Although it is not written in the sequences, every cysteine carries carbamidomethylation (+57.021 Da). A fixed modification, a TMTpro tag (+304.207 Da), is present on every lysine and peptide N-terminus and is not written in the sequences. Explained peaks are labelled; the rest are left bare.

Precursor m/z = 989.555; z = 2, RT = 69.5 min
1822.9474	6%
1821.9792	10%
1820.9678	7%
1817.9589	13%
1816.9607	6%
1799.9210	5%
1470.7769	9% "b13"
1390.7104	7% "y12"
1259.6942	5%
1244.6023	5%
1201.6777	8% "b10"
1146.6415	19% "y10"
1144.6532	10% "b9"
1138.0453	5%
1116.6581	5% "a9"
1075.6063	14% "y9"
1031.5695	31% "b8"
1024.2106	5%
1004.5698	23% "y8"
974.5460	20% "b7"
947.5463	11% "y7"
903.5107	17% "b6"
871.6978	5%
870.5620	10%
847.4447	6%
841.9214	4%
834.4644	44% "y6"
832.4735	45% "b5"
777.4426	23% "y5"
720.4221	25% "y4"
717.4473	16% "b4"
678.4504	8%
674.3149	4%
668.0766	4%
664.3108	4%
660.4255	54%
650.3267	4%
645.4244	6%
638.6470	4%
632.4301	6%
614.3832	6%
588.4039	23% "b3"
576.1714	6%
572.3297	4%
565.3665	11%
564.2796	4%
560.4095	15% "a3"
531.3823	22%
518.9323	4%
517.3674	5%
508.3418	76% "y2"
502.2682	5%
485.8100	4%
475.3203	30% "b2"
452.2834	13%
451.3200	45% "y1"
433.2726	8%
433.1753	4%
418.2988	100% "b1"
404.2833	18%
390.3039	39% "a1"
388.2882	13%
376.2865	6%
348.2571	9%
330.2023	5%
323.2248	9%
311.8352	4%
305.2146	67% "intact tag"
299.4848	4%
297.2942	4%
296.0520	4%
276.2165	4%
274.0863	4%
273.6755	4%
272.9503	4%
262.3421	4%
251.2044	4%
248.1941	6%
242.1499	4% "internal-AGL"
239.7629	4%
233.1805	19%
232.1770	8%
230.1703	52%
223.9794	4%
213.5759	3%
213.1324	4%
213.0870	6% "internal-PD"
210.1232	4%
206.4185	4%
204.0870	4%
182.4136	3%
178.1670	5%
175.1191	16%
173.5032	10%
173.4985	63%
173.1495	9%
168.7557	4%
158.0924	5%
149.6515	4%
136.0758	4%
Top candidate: LGIEDAAGLGGPDGK (prob. 0.99)
Modified residues: only the fixed ones
Elemental formula: C74[13C]14H146N18[15N]4O28
Theoretical neutral mass: 1977.1028 Da
Intensity explained: 54%
Backbone bonds with an ion: 13 of 14
Species: Rattus norvegicus
Observed mass: 1977.095 Da

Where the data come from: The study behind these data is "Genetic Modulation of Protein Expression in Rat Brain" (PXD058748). The biological material was derived from Rattus norvegicus. Sample conditions: material: whole brain. Proteins were proteolysed with trypsin. Run on Orbitrap Fusion, fragmented with HCD.